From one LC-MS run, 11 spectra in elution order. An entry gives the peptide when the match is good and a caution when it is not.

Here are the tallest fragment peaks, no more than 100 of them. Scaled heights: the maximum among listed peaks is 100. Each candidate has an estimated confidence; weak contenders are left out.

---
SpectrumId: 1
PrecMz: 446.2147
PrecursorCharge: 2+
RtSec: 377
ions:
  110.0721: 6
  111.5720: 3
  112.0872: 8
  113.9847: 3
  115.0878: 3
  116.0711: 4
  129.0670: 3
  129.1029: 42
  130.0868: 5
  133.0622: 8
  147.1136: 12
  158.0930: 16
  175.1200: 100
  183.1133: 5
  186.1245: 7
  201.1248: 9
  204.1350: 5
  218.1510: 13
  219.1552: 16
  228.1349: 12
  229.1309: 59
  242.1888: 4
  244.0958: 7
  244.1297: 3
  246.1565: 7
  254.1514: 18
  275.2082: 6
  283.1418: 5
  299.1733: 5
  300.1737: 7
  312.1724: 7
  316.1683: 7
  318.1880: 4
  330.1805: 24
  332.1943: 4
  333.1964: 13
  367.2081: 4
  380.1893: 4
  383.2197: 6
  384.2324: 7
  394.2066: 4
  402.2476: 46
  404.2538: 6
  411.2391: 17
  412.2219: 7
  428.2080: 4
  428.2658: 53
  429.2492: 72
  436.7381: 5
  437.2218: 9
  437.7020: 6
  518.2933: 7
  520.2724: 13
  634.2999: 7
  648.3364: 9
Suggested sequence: DQQHAHR (70%)
Annotated peaks: 110.0721 imm H, 112.0872 imm R-NH3, 158.0930 y1-NH3, 175.1200 y1, 244.0958 b2, 312.1724 y2, 380.1893 y6-NH3 2+, 383.2197 y3, 437.7020 prec-NH3 2+, 520.2724 y4, 648.3364 y5

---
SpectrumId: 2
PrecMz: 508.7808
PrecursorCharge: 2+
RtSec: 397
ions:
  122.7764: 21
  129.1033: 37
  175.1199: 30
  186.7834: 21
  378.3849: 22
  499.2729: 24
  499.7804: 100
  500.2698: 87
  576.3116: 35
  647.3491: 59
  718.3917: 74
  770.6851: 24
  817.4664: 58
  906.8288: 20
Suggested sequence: QAVAASDKAR (98%)
Annotated peaks: 175.1199 y1, 499.7804 prec-H2O 2+, 500.2698 prec-NH3 2+, 576.3116 y5, 647.3491 y6, 718.3917 y7, 817.4664 y8

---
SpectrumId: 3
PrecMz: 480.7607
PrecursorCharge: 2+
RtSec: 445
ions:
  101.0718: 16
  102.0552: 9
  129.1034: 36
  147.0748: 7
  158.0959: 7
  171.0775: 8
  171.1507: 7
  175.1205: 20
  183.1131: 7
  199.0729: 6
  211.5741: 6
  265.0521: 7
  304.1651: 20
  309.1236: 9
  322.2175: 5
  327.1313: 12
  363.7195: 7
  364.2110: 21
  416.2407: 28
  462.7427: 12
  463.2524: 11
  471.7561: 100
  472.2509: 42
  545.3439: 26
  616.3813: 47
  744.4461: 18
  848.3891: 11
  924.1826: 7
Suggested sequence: ESQAKLER (98%)
Annotated peaks: 101.0718 imm Q, 102.0552 a1, 158.0959 y1-NH3, 175.1205 y1, 199.0729 b2-H2O, 304.1651 y2, 327.1313 b3-H2O, 363.7195 y6-H2O 2+, 364.2110 y6-NH3 2+, 416.2407 y7 2+, 471.7561 prec-H2O 2+, 472.2509 prec-NH3 2+, 545.3439 y4, 616.3813 y5, 744.4461 y6

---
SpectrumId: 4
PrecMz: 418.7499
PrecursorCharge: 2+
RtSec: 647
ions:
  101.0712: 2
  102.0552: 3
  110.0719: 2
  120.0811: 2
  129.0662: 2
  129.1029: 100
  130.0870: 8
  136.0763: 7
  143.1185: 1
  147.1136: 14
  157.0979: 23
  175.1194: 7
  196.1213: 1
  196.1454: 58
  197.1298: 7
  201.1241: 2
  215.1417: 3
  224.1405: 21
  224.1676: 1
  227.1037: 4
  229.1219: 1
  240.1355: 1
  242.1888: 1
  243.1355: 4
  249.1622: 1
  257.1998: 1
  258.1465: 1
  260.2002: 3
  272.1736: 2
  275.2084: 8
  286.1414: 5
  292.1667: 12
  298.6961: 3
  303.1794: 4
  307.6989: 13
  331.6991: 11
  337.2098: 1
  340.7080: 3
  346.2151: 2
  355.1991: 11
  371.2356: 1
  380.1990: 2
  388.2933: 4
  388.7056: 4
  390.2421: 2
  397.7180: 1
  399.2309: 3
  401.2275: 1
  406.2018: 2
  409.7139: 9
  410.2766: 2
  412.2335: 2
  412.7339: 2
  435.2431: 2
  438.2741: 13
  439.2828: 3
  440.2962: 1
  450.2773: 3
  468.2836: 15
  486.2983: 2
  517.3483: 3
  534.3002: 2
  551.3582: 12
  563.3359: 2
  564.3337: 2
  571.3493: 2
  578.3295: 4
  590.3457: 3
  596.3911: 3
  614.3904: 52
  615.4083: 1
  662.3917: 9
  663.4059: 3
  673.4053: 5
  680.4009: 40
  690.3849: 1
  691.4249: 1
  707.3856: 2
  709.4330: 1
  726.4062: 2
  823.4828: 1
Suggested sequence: GVEYKLK (90%)
Annotated peaks: 102.0552 imm E, 129.1029 a2, 130.0870 y1-NH3, 136.0763 imm Y, 147.1136 y1, 157.0979 b2, 242.1888 y2-H2O, 258.1465 a3, 260.2002 y2, 286.1414 b3, 292.1667 internal YK, 331.6991 y5-H2O 2+, 340.7080 y5 2+, 388.2933 y3, 390.2421 y6 2+, 551.3582 y4, 662.3917 y5-H2O, 680.4009 y5, 690.3849 b6

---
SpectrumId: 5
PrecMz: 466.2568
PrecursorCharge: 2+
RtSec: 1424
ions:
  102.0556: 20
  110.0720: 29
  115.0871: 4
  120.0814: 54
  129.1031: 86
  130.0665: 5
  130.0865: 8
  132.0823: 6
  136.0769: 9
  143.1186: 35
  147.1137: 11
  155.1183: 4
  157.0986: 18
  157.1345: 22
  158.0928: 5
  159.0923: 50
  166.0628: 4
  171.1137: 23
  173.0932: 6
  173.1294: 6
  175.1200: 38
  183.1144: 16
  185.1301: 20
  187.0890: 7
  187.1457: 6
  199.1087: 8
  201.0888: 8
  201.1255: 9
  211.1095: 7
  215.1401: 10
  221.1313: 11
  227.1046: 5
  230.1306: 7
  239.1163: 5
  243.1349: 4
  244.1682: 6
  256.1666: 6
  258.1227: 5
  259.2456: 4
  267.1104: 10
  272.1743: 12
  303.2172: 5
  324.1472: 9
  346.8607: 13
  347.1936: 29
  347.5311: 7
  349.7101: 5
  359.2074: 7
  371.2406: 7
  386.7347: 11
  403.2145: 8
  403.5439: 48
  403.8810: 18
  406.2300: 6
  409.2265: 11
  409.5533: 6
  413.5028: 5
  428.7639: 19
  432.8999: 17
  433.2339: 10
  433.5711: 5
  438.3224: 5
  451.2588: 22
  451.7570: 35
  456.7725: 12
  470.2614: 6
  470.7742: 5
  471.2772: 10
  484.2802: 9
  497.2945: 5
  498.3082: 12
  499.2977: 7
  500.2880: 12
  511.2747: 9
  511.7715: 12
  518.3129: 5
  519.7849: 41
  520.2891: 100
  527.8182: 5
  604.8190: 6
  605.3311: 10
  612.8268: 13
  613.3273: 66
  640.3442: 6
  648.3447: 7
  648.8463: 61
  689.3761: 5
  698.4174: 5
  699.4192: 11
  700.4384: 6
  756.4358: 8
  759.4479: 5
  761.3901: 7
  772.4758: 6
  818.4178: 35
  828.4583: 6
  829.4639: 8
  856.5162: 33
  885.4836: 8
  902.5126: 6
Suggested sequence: LGFNEVPR (90%)
Annotated peaks: 102.0556 imm E, 120.0814 imm F, 143.1186 a2, 158.0928 y1-NH3, 171.1137 b2, 175.1200 y1, 272.1743 y2, 371.2406 y3, 500.2880 y4, 761.3901 y6, 818.4178 y7

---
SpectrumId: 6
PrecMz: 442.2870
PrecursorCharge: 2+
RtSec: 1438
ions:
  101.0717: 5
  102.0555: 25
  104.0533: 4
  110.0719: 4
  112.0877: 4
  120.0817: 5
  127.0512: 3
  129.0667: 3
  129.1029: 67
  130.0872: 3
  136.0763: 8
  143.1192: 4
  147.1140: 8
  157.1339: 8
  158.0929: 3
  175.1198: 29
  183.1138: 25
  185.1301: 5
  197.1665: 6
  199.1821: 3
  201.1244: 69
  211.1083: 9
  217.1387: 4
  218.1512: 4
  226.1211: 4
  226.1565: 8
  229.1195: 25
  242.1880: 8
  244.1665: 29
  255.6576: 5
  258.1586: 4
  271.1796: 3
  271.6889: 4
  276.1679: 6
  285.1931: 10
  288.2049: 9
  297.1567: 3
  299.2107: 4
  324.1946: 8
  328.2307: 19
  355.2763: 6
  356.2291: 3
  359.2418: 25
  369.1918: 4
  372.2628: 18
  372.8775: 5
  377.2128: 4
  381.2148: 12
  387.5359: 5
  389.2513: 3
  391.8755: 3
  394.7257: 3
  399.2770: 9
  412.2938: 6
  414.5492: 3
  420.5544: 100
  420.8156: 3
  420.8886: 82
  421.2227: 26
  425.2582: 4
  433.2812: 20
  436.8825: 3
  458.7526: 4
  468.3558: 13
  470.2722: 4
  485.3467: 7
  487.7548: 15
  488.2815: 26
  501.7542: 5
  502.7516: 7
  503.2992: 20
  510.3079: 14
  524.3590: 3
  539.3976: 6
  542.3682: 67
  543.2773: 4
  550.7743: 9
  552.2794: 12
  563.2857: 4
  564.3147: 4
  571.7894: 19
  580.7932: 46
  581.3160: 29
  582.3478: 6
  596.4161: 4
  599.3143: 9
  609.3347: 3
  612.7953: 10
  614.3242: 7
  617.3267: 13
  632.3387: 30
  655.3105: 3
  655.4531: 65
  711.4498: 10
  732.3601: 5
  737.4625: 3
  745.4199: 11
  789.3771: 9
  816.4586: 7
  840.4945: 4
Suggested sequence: unknown
Some peaks fit a peptide that may have been co-isolated: KLLLAGDEEALR (3+, m/z 443.26): 175.1198 y1, 242.1880 b2, 288.2049 y2, 359.2418 y3, 468.3558 b4, 488.2815 y4, 596.4161 b6, 617.3267 y5, 789.3771 y7

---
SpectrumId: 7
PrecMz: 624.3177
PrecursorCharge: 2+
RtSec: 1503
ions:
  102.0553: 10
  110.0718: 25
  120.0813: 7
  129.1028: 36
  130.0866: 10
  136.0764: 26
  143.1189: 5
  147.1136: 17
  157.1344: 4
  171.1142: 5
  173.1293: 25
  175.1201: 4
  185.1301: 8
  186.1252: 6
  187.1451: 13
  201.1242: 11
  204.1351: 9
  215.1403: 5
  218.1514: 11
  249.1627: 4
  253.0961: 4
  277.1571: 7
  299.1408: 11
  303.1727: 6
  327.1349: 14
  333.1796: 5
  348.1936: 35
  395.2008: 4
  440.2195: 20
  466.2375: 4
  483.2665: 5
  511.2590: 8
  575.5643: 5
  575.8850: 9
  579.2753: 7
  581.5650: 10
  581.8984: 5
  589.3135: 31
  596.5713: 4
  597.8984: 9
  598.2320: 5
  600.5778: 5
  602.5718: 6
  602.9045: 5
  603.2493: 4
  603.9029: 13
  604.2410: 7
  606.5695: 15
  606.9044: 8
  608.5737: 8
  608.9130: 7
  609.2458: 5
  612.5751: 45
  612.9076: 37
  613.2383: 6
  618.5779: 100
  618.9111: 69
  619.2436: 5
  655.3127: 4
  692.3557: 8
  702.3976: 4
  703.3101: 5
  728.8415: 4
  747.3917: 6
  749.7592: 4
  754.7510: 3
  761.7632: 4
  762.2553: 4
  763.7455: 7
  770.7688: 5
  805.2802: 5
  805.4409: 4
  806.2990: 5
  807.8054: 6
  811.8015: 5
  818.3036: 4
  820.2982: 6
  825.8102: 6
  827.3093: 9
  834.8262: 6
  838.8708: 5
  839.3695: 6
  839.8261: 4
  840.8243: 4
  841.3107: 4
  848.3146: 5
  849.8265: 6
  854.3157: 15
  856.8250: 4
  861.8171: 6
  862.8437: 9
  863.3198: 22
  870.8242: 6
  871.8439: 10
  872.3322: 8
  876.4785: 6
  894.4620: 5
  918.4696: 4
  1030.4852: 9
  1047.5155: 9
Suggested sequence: SIEDTLPPGYR (50%)
Annotated peaks: 102.0553 imm E, 136.0764 imm Y, 173.1293 a2, 175.1201 y1, 201.1242 b2, 395.2008 y3, 589.3135 y5, 702.3976 y6, 918.4696 y8, 1030.4852 y9-NH3, 1047.5155 y9

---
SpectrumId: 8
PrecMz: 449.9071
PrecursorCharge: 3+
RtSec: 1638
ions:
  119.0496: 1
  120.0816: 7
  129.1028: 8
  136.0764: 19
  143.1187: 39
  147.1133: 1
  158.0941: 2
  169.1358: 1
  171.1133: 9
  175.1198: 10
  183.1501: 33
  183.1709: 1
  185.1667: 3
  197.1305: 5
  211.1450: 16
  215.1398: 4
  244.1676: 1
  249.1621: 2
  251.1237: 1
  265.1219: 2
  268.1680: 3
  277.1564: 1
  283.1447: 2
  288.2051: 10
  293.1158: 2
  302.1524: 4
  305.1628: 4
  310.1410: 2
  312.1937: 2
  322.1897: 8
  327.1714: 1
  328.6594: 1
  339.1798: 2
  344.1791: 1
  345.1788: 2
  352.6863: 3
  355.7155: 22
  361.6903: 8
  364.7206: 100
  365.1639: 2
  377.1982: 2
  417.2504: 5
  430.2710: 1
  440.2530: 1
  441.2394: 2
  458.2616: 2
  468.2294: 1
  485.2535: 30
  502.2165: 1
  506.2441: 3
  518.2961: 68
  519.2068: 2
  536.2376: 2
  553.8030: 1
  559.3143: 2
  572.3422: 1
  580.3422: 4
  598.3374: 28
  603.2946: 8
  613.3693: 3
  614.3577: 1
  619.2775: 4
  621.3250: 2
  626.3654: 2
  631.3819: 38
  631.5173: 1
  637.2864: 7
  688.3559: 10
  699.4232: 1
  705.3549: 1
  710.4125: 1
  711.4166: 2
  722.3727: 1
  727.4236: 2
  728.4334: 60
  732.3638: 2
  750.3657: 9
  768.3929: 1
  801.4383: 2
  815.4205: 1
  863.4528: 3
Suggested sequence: no peptide assigned

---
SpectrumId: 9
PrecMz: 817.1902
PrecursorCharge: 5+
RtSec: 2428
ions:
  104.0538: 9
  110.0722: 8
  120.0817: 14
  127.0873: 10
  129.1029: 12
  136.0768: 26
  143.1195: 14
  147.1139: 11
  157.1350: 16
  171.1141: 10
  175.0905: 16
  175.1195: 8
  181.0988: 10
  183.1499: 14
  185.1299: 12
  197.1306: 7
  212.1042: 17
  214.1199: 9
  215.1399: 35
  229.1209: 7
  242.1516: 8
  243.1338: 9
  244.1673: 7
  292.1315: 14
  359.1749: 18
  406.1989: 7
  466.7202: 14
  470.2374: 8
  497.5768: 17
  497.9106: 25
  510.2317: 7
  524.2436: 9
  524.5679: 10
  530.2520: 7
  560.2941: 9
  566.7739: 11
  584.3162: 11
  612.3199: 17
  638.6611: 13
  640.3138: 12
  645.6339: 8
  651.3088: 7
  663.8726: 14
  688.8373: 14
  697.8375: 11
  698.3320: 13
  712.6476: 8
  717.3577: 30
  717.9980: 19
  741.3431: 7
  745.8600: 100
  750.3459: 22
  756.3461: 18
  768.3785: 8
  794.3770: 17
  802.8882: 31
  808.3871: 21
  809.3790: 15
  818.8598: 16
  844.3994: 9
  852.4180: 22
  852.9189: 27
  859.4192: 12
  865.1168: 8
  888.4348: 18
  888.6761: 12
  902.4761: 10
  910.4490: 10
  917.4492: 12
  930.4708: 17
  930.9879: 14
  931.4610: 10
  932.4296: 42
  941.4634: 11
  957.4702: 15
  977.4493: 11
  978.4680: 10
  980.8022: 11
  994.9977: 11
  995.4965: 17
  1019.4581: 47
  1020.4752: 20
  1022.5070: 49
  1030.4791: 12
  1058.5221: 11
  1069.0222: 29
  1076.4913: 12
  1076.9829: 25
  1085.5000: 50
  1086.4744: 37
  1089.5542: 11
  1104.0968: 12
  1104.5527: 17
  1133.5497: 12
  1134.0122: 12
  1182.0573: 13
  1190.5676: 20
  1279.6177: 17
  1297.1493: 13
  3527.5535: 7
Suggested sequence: not identified

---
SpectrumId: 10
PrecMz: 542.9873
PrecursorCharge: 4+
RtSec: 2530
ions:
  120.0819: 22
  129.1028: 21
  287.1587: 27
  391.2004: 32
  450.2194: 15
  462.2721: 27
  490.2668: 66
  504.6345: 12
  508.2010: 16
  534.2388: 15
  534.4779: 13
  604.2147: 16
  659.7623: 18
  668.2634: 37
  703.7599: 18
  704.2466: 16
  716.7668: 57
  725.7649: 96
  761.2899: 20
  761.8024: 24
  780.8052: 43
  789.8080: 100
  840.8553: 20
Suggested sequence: unknown

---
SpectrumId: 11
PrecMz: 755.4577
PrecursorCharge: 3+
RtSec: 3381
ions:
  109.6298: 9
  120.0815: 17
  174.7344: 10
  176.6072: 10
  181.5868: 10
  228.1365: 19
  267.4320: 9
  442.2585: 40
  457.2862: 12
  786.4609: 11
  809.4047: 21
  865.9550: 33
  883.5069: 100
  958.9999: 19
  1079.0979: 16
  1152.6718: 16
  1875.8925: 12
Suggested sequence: GGLLPVFLTTLGLVPGNVELVR (60%)
Annotated peaks: 120.0815 imm F, 228.1365 b3, 442.2585 y8 2+, 457.2862 internal LPVF, 786.4609 y7, 883.5069 y8, 1152.6718 y11

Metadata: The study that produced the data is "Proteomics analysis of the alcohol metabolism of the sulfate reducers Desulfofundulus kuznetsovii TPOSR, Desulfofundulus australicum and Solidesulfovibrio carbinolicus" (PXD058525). Label-free proteomics of sulfate-reducing bacteria grown on different alcohols as electron donors, with lactate as a non-alcohol control, to identify the alcohol dehydrogenases and aldehyde oxidoreductases used. Desulfofundulus kuznetsovii TPOSR was grown on methanol, ethanol, propanediols, butanol, pentanol and heptanol, with and without cobalt and vitamin B12. Desulfofundulus australicum and Solidesulfovibrio carbinolicus were grown on methanol, ethanol and lactate, in biological triplicates. Conditions of this sample: material: cells; genotype: wild type; treatment: electron donor: methanol; dose: 20 mM; medium: sulfate basal medium with cobalt and vitamin B12; time: mid-exponential phase. Enzyme used for proteolysis: trypsin. How were the spectra acquired? On Orbitrap Exploris 480, using HCD.